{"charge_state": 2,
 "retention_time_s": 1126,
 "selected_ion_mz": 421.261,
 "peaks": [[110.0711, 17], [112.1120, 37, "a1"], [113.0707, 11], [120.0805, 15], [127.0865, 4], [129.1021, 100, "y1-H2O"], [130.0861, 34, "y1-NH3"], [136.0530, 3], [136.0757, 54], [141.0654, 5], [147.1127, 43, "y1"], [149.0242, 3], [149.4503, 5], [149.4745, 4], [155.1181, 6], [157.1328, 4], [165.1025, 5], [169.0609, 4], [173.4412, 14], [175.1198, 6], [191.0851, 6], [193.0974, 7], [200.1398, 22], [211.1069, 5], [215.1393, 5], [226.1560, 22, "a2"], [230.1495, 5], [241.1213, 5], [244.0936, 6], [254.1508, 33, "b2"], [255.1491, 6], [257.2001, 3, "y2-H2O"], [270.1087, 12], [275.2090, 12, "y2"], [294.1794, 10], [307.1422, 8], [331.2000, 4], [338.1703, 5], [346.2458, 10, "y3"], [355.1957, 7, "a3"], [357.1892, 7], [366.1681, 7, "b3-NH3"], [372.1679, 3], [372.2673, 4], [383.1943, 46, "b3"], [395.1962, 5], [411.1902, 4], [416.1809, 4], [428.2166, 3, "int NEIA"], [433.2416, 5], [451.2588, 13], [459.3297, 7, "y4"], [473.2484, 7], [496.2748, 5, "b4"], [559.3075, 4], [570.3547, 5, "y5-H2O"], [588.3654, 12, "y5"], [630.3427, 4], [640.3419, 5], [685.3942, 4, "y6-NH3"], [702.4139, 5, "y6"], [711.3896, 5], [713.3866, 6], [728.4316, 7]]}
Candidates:
1) (+26)-INEIAKK: strong, 90%
Calculated monoisotopic mass: 840.5069 Da
Cleavages seen: 6 of 6
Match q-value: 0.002
Protein match: DegT/DnrJ/EryC1/StrS aminotransferase family protein (degT, D5RFH1)
Location: 150-156
Neutral mass: 840.507 Da
Order not shown by the fragments: none

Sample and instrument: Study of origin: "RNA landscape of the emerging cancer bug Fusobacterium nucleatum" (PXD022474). The sample analysed here came from Fusobacterium nucleatum subsp. nucleatum ATCC 23726. The sample: strain: ATCC 23726. The digestion used trypsin. Acquisition: HCD on Orbitrap Fusion.